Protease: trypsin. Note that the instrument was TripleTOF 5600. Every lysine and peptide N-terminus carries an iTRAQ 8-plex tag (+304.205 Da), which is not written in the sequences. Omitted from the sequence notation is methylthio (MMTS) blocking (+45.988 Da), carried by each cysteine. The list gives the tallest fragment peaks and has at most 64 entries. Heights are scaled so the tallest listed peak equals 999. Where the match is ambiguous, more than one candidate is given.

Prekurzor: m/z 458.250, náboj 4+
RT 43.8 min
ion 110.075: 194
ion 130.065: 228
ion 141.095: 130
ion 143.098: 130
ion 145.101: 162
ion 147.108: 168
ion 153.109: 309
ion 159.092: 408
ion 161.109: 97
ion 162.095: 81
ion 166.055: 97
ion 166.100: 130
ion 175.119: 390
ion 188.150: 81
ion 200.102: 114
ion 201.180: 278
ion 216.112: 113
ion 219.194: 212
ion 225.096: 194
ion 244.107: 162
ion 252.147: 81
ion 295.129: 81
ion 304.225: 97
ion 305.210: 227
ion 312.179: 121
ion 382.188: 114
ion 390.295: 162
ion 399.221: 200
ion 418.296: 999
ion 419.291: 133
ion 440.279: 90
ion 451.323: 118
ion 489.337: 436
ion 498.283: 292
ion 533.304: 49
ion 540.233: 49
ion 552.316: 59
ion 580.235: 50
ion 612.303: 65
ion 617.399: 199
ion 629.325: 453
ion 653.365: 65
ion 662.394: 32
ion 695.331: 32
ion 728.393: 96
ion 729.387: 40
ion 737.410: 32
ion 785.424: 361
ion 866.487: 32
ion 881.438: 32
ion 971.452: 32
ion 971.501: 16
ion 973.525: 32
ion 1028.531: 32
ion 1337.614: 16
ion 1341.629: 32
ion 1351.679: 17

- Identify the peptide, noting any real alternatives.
  #1 LAQANGWGVMVSHR (prob. 99%)

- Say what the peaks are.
  159.092 (imm W); 175.119 (y1); 312.179 (y2); 382.188 (y3-NH3); 390.295 (a1); 399.221 (y3); 418.296 (b1); 489.337 (b2); 498.283 (y4); 612.303 (y5-NH3); 617.399 (b3); 629.325 (y5); 728.393 (y6); 785.424 (y7); 971.501 (y8); 1028.531 (b7-NH3); 1341.629 (y12)

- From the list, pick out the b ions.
  b1, b2 and b3.

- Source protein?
  Alpha-enolase (ENO1, P06733), residues 359 to 372.

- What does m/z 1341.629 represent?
  Identity of m/z 1341.629: y12 - the last 12 residues (QANGWGVMVSHR), charge 1+.